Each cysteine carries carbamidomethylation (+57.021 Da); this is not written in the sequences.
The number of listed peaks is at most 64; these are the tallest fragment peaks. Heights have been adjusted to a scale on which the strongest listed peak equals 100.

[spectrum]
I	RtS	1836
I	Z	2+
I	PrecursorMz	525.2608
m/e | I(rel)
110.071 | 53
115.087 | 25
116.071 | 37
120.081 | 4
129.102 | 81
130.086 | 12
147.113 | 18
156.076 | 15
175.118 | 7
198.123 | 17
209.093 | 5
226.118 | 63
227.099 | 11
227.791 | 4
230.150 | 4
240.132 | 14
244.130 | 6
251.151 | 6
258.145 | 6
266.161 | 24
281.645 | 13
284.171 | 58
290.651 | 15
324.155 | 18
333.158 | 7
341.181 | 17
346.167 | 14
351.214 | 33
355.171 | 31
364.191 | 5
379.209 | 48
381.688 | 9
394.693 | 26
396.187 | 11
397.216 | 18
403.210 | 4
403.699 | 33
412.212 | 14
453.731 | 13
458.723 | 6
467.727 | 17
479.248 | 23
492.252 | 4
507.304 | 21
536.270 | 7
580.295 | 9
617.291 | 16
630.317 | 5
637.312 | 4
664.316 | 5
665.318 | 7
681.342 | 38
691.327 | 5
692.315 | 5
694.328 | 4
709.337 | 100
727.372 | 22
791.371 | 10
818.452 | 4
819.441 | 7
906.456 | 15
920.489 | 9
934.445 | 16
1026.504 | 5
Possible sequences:
1. RQGHTEPQP	99%
Molecular formula: C43H68N16O15 | Precursor error: +1.9 ppm | Share of listed intensity explained: 48% | Bonds covered: 5 of 8 | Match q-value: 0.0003 | Protein: Cytosolic acyl coenzyme A thioester hydrolase (Acot7, Q91V12) | Location: 373-381 | Organism: Mus musculus | Precursor neutral mass: 1048.507 Da
Annotated peaks:
imm. H: 110.07
y1: 116.07
y2-H2O: 226.12
y2: 244.13
b5-H2O^2+: 281.65
b5^2+: 290.65
y3-NH3: 324.16
y3: 341.18
b6-H2O^2+: 346.17
b6^2+: 355.17
b7-H2O^2+: 394.69
b7^2+: 403.70
b8-H2O^2+: 458.72
b8^2+: 467.73
b4: 479.25
b5: 580.30
a6: 681.34
b6-H2O: 691.33
b6-NH3: 692.32
b6: 709.34
a8: 906.46
b8: 934.45

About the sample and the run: Sample: Mus musculus. Cleaved with trypsin. Spectra were recorded on Orbitrap Exploris 480 using HCD fragmentation.